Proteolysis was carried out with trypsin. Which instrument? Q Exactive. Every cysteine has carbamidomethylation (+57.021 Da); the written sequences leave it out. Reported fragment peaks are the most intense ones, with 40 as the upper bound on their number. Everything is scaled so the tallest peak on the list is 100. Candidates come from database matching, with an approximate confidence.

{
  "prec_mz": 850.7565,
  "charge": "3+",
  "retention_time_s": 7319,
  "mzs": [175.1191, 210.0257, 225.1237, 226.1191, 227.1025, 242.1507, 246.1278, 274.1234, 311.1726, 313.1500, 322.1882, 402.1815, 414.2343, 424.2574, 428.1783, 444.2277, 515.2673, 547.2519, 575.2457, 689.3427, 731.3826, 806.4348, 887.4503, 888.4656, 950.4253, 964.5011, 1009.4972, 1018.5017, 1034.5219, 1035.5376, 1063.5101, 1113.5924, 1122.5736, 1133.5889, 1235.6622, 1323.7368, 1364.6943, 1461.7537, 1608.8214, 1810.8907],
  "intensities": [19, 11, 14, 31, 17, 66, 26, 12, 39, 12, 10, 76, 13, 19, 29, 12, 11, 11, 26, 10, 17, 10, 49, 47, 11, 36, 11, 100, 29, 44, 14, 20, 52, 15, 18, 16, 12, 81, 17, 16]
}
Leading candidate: LQCLPQSDFPELSAGTFSHIFR
P(correct): 0.99
Theoretical neutral mass: 2549.2373 Da
Mass error: +4.1 ppm
Intensity explained: 71%
Backbone bonds with an ion: 14 of 21
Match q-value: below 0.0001
Observed mass: 2549.248 Da
Order taken from the database: L1-Q2, P5-Q6, S7-D8, G15-T16, F17-I20
Marked peaks:
175.1191  y1+
322.1882  y2+
806.4348  y6+
964.5011  y8+
1035.5376  y9+
1122.5736  y10+
1235.6622  y11+
1364.6943  y12+
1461.7537  y13+
731.3826  y13++
1608.8214  y14+
1810.8907  y16+
1018.5017  y18++
242.1507  b2+
402.1815  b3+
515.2673  b4+
1009.4972  y18-H2O++
225.1237  b2-NH3+
226.1191  PQ internal
227.1025  PE internal
246.1278  CL-CO internal
274.1234  CL internal
313.1500  PQS internal
428.1783  PQSD internal
575.2457  PQSDF internal